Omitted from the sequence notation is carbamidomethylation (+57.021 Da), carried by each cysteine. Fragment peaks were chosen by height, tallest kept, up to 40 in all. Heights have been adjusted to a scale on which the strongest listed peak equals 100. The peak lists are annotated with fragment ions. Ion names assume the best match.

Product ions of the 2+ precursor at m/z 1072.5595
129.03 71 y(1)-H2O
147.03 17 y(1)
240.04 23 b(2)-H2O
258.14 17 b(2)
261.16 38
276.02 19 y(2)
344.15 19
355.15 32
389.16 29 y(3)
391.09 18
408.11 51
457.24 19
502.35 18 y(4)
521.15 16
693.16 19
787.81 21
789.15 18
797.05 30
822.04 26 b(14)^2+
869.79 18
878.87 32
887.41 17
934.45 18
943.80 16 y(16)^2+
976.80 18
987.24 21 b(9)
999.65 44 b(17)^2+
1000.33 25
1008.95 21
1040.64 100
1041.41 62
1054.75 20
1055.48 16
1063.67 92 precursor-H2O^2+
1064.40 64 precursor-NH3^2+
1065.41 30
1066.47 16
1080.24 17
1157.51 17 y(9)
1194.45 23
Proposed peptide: EKAETALEDQRLEEIIEK
Confidence in the match: very likely
Other candidates: -
Modifications: none
Elemental formula: C91H154N24O35
Calculated monoisotopic mass: 2143.1008 Da
Precursor error: +1.7 ppm
Matched intensity: 40%
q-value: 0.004
Protein: FI01414p (Mtr3, Q9VW53)
Protein positions: 286-303
Observed mass: 2143.104 Da
Order taken from the database: E1-K2, A3-D9, Q10-E14

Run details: Species listed for the study: Drosophila melanogaster and Homo sapiens. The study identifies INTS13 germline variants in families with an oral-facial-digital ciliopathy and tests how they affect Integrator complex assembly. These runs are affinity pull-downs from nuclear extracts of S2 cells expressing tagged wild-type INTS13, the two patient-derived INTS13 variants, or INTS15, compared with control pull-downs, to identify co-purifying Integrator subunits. The sample: strain: S2. The peptides result from digestion with trypsin. Spectra from Orbitrap Fusion. MS2 resolution: low (0.5 m/z tolerance).